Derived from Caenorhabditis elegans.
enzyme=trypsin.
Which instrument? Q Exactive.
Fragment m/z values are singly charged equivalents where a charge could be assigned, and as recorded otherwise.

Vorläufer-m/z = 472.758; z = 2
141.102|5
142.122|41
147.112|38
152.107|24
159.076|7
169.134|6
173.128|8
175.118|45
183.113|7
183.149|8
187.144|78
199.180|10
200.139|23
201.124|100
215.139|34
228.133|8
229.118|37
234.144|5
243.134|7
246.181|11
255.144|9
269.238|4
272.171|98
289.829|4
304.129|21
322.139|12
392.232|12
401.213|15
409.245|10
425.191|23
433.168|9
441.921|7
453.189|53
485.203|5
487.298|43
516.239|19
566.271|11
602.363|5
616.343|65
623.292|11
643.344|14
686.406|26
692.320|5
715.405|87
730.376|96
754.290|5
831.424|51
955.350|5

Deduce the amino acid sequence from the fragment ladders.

Charge 2+ and m/z 472.758 put the neutral mass of the precursor at 943.501 Da.

y ladder, starting at 19.018 for water plus a proton, read from the C-terminus:
y1 147.112: +128.094 = K
y2 246.181: +99.069 = V
y3 409.245: +163.064 = Y
y5 643.344: +234.099 = a gap that fits A + Y, or F + S, or H + P (order open)
y6 730.376: +87.032 = S
y7 831.424: +101.048 = T
Intact peptide (MH+) less the final y ion: 113.08 = L/I

Sequence with mass gaps: LTS{234.099}YVK. Read L as L or I.

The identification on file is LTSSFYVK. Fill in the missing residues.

234.099 = SF (calculated 234.100)
Peptide mass: 943.501 Da (calculated).

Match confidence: almost certain
Fragment ions: y6 = 730.38 | a2 = 187.14 | y7 = 831.42 | y1 = 147.11 | b2 = 215.14 | internal-SSF-H2O = 304.13 | y5 = 643.34 | internal-SSF = 322.14 | y2 = 246.18 | y3 = 409.25 | internal-SSFY = 485.20